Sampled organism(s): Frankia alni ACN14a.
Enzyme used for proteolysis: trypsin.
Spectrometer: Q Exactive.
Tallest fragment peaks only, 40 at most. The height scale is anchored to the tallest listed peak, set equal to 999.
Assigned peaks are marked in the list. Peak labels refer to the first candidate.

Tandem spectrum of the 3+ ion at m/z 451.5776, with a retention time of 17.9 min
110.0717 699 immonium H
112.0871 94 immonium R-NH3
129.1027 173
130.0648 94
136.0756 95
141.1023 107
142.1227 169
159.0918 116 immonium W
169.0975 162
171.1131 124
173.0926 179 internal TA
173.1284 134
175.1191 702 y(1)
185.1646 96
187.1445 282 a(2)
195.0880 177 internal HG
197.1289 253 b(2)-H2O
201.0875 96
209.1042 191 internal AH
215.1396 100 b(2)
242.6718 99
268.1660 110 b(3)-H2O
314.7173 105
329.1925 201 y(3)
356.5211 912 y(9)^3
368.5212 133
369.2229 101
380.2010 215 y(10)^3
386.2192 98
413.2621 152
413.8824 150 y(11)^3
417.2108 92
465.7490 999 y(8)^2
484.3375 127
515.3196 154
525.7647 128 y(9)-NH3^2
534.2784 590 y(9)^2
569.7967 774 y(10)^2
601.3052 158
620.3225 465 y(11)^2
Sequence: LTAHGWTTRPGR (prob. 0.99)
Error: +0.0 ppm | Explained intensity: 75% | Cleavages seen: 6 of 11